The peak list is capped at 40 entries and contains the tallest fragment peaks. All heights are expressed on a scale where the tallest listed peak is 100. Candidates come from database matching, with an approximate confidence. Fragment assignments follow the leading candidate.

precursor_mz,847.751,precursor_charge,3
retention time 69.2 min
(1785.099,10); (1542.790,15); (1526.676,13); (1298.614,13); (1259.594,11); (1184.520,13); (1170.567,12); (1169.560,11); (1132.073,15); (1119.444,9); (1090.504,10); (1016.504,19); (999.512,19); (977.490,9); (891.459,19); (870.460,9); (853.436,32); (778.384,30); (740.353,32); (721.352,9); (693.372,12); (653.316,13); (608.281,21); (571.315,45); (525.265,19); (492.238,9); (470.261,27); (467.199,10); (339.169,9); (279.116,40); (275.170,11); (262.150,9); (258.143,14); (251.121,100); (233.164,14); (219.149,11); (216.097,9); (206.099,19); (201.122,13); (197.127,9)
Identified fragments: y2 +QK 275.17; y4 +SY 525.27; y5 +Q 653.32; y6 +S 740.35; y7 +L 853.44; y8 +Y 1016.50; y10 +NE 1259.59; y13 +GII 1542.79; y20^2 1132.07; b2 +MF 279.12; b11 1169.56; y2-NH3 258.14; a2 251.12; LS internal 201.12; SQ internal 216.10; IINE internal 470.26; b11 iso1 1170.57
Top hit: MFLGDNAHLGIINEYLSQSYQK (0.90)
Formula: C114H173N29O35S | Calculated monoisotopic mass: 2540.2370 Da | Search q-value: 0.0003 | Taxon: Canis lupus | Neutral mass: 2540.231 Da | Order taken from the database: M1-F2, L3-L9, G10-I11, N13-E14, S19-Y20, Q21-K22

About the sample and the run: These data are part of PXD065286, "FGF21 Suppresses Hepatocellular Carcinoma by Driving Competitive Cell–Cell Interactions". Organism of origin: Canis lupus familiaris. Sample conditions: strain: MDCK; material: cells; genotype: FLAG-tagged ASK1 stable expression with tetracycline-inducible Scrib shRNA; extract: biotin switch, anti-FLAG immunoprecipitation of ASK1, trypsin digest. Cleaved with trypsin. MS/MS acquired on Q Exactive.